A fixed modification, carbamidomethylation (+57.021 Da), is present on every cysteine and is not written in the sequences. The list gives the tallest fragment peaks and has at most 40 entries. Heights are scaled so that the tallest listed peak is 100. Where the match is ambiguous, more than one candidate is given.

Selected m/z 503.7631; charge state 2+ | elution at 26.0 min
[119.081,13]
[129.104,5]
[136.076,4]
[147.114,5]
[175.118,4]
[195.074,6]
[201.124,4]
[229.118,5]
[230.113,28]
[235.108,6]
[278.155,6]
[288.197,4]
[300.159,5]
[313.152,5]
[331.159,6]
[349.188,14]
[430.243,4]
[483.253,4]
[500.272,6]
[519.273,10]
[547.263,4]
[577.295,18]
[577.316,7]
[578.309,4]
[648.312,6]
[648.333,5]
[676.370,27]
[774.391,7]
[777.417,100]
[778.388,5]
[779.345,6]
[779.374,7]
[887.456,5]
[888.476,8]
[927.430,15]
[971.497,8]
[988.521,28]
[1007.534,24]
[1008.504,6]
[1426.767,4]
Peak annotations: 147.114: y1, 278.155: y2, 349.188: y3, 577.295: y5, 676.370: y6, 777.417: y7, 230.113: b2, 331.159: b3, 129.104: y1-H2O, 887.456: y8-H2O, 313.152: b3-H2O, 201.124: int TV, 229.118: int LD
Proposed peptide: TQTVLDAMK
Confidence: firm
Elemental formula: C42H75N11O15S
Share of listed intensity explained: 52%
Backbone bonds with an ion: 6 of 8
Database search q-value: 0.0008
Neutral mass: 1005.512 Da
Stretches of unproven order: T1-Q2, L5-D6

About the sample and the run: The sample is from Schistosoma haematobium. Sample conditions: strain: Egyptian strain. Peptides were produced with trypsin as the protease. Data were collected on TripleTOF 5600.